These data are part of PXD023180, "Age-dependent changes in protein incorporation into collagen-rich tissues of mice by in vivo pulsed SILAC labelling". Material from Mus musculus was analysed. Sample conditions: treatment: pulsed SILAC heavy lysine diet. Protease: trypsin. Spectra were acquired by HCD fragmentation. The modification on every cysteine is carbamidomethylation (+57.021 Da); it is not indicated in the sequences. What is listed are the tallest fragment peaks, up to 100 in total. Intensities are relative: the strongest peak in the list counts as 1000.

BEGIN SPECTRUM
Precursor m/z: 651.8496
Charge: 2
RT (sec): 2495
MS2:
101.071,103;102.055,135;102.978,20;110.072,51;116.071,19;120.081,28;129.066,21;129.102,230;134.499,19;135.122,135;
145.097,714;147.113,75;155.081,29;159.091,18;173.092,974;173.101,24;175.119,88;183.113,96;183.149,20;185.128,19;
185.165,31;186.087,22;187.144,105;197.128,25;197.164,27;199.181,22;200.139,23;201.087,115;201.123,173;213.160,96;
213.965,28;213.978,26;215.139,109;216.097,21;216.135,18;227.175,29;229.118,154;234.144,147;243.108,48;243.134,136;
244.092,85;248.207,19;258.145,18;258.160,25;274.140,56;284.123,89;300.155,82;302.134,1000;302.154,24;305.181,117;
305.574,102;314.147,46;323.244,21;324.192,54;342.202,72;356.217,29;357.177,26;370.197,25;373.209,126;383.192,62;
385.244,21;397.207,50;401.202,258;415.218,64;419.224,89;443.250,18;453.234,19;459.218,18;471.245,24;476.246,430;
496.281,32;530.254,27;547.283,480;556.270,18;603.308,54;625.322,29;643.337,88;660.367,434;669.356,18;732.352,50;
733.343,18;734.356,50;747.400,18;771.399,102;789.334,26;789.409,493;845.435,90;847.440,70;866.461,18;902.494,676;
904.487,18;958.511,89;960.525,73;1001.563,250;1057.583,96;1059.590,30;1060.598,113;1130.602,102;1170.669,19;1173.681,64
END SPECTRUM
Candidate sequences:
1) TAEVLELAGNASK (99%)
Modified residues: none
Chemical formula: C55H95N15O21
Monoisotopic mass: 1301.6827 Da
Cleavages seen: 11 of 12
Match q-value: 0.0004
Specificity: one end was not made by the enzyme
Matched peaks: 101.071 -> int AG-CO, 102.055 -> immonium E, 129.066 -> int AG, 129.102 -> y1-H2O, 145.097 -> a2, 147.113 -> y1, 155.081 -> b2-H2O, 173.092 -> b2, 185.128 -> int LA, 185.165 -> int VL-CO, 186.087 -> int NA, 201.087 -> int AE, 201.123 -> int EV-CO, 213.160 -> int VL, 215.139 -> int LE-CO, 216.135 -> y2-H2O, 229.118 -> int EV, 234.144 -> y2, 243.108 -> int AGN, 243.134 -> int LE, 274.140 -> a3, 284.123 -> b3-H2O, 300.155 -> int AEV, 302.134 -> b3, 305.181 -> y3, 314.147 -> int AGNA, 324.192 -> int EVL-H2O, 342.202 -> int EVL, 356.217 -> int LEL, 373.209 -> a4, 383.192 -> b4-H2O, 401.202 -> b4, 419.224 -> y4, 459.218 -> y5-NH3, 471.245 -> int EVLE, 476.246 -> y5, 496.281 -> b5-H2O, 530.254 -> y6-NH3, 547.283 -> y6, 625.322 -> b6-H2O, 660.367 -> y7, 771.399 -> y8-H2O, 789.409 -> y8, 866.461 -> b9-H2O, 902.494 -> y9, 1001.563 -> y10, 1130.602 -> y11